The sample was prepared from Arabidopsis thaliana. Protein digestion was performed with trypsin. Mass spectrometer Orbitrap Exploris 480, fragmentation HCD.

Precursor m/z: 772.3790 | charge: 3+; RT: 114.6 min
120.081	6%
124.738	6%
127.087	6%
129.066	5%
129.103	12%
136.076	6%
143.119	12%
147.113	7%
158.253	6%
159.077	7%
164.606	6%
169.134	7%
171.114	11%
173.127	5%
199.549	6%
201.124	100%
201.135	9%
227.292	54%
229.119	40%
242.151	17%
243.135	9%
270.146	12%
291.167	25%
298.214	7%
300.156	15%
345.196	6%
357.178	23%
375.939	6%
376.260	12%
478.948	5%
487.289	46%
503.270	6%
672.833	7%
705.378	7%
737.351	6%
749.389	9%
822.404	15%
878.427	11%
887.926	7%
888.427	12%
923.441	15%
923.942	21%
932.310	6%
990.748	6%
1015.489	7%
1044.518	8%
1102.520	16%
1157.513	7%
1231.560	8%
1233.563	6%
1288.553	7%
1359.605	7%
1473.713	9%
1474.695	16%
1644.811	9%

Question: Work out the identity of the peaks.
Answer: 147.11 = y1; 291.17 = y3; 487.29 = y5; 749.39 = y7; 878.43 = y8; 1015.49 = y9; 1102.52 = y10; 1231.56 = y11; 672.83 = y12++; 737.35 = y13++; 822.40 = y15++; 887.93 = y16++; 923.44 = y17++; 229.12 = b2; 300.16 = b3; 357.18 = b4; 129.10 = y1-H2O; 201.12 = a2; 129.07 = internal AG; 143.12 = internal GI-CO; 171.11 = internal GI; 242.15 = internal IAG; 243.14 = internal IE; 120.08 = imm(F); 888.43 = y16++ M+1; 923.94 = y17++ M+1

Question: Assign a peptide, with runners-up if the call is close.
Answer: DIAGIAMGIEIESHEFDPVGSK, 99%

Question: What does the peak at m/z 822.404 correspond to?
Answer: The peak at m/z 822.404 is assigned to y15++, which represents the last 15 residues (GIEIESHEFDPVGSK), charge 2+.